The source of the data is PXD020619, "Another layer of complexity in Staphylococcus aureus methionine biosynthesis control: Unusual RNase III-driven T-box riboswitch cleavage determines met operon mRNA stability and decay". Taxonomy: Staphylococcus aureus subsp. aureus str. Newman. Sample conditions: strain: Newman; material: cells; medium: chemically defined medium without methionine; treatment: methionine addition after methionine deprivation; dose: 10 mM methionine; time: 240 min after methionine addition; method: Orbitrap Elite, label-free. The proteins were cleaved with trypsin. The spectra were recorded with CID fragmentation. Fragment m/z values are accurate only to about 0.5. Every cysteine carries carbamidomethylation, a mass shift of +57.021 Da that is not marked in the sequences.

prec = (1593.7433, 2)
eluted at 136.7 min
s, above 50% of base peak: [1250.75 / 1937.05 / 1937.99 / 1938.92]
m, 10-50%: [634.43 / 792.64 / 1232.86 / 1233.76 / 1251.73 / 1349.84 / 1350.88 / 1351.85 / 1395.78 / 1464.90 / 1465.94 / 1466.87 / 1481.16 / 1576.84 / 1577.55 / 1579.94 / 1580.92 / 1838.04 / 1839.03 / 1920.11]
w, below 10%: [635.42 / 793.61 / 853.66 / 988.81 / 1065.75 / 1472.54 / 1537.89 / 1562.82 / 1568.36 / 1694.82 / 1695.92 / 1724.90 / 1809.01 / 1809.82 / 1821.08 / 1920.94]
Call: NLGIHVASPVFDGANDDDVWSTIEEAGMAR (highly likely, 90%)
Elemental formula: C137H208N38O48S
Calculated monoisotopic mass: 3185.4724 Da
Share of listed intensity explained: 57%
Bond coverage: 10 of 29
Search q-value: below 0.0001
Taxon: Staphylococcus aureus
Fragment ions: 634.43 (y6); 1250.75 (y11); 1349.84 (y12); 1464.90 (y13); 1579.94 (y14); 1694.82 (y15); 1809.01 (y16); 1937.05 (y18); 792.64 (b8); 988.81 (b10); 1838.04 (b18); 1562.82 (y14-17); 1232.86 (b12-18); 1821.08 (b18-17); 1920.11 (b19-17); 1233.76 (b12-17 or y11-17); 1251.73 (y11 13C); 1350.88 (y12 13C); 1580.92 (y14 13C); 1695.92 (y15 13C); 1809.82 (y16 13C); 1839.03 (b18 13C); 1920.94 (b19-17 13C)